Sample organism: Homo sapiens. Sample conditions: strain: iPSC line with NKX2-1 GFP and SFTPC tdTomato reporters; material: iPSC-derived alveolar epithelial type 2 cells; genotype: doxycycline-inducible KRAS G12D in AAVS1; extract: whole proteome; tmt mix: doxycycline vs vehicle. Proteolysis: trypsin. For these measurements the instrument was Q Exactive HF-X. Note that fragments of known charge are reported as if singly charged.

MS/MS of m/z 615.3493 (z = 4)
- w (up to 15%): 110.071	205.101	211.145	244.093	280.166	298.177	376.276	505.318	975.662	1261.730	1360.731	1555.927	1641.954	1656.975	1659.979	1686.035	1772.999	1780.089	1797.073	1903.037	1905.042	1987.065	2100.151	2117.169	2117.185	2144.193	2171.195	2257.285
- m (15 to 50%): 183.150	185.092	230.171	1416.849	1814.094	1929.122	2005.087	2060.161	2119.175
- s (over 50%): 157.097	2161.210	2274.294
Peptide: SPLTMDQIRPNTELK[+229.1629]EK[+229.1629] (confidence 99%)
PTMs: a TMT 6/10/11-plex tag on K15 and a TMT 6/10/11-plex tag on K17
Elemental formula: C101[13C]8H186N26[15N]2O33S
Calculated monoisotopic mass: 2457.3667 Da
Error: +0.6 ppm
Share of listed intensity explained: 76%
Bonds covered: 10 of 16
Source protein: Ubiquitin conjugation factor E4 A (UBE4A, Q14139)
Location: 1034-1050
Fragment annotation:
157.097	a2+
183.150	internal PL-CO
185.092	b2+
211.145	internal PL
230.171	whole tag
244.093	internal DQ
280.166	b3-H2O+
298.177	b3+
376.276	y1+
505.318	y2+
975.662	y4+
1416.849	y8+
1555.927	y9-NH3+
1686.035	y10+
1797.073	y11-NH3+
1814.094	y11+
1929.122	y12+
2060.161	y13+
2144.193	y14-NH3+
2161.210	y14+
2257.285	y15-NH3+
2274.294	y15+